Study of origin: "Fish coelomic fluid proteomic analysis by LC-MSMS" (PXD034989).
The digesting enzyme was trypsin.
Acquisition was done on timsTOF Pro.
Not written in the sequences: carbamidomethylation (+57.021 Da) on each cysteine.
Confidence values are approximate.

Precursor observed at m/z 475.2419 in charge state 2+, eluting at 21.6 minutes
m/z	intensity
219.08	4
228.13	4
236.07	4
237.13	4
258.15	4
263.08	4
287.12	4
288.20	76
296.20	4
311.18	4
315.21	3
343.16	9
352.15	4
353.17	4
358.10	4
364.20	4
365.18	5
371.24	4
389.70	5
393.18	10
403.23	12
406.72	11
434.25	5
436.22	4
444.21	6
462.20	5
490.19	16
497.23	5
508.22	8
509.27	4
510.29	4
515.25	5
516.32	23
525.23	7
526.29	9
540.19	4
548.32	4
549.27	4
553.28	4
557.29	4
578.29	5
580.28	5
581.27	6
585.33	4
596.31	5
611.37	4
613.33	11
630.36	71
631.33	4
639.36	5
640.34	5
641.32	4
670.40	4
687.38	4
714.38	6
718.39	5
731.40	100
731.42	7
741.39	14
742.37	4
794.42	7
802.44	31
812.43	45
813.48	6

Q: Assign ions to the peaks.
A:
288.20	y2 +IR
403.23	y3 +D
516.32	y4 +L
630.36	y5 +N
731.40	y6 +T
802.44	y7 +A
219.08	b2 +M(ox)A
613.33	y5-NH3
714.38	y6-NH3
228.13	int(NL)
343.16	int(NLD)
444.21	int(TNLD)

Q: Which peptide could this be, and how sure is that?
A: M(ox)ATNLDIR
Assignment confidence: 99%

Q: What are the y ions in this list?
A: y2, y3, y4, y5, y6 and y7.